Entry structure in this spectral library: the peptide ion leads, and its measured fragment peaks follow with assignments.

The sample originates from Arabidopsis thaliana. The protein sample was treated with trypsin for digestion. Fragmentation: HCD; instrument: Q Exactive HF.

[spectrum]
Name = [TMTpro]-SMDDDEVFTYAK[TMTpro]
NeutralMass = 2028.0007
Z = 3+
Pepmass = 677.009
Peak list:
mass=101.072 | relInt=3
mass=102.055 | relInt=12 | ion=immonium E
mass=110.072 | relInt=4
mass=120.081 | relInt=36 | ion=immonium F
mass=136.076 | relInt=32 | ion=immonium Y
mass=159.092 | relInt=3
mass=175.119 | relInt=4
mass=185.165 | relInt=4
mass=199.108 | relInt=5
mass=213.160 | relInt=4
mass=215.139 | relInt=3
mass=221.129 | relInt=3 | ion=int FT-CO
mass=226.082 | relInt=3
mass=230.170 | relInt=24
mass=231.113 | relInt=3 | ion=int FT-H2O
mass=232.177 | relInt=6
mass=237.124 | relInt=6 | ion=int TY-CO
mass=243.134 | relInt=8
mass=244.093 | relInt=6
mass=245.077 | relInt=5 | ion=int DE
mass=249.123 | relInt=3 | ion=int FT
mass=265.119 | relInt=3 | ion=int TY
mass=305.214 | relInt=19 | ion=tag ion
mass=339.212 | relInt=9
mass=343.195 | relInt=8
mass=357.177 | relInt=5
mass=358.735 | relInt=4
mass=388.288 | relInt=10
mass=392.246 | relInt=6 | ion=b1
mass=399.738 | relInt=11
mass=418.298 | relInt=10
mass=448.253 | relInt=4
mass=449.272 | relInt=8
mass=450.315 | relInt=3
mass=451.320 | relInt=100 | ion=y1
mass=522.357 | relInt=30 | ion=y2
mass=523.289 | relInt=5 | ion=b2
mass=546.358 | relInt=11
mass=548.375 | relInt=5
mass=550.389 | relInt=10
mass=562.353 | relInt=5
mass=578.310 | relInt=14
mass=580.363 | relInt=19
mass=628.362 | relInt=7
mass=638.312 | relInt=6 | ion=b3
mass=645.427 | relInt=8
mass=659.403 | relInt=4
mass=685.377 | relInt=31
mass=713.453 | relInt=5
mass=716.463 | relInt=9
mass=753.339 | relInt=10 | ion=b4
mass=766.389 | relInt=3
mass=770.473 | relInt=7
mass=786.467 | relInt=5 | ion=y4
mass=787.500 | relInt=5
mass=798.468 | relInt=44
mass=842.494 | relInt=3
mass=868.368 | relInt=22 | ion=b5
mass=897.536 | relInt=30
mass=969.415 | relInt=5 | ion=a6
mass=997.410 | relInt=36 | ion=b6
mass=1010.619 | relInt=3
mass=1073.592 | relInt=4
mass=1096.478 | relInt=8 | ion=b7
Probability: 0.99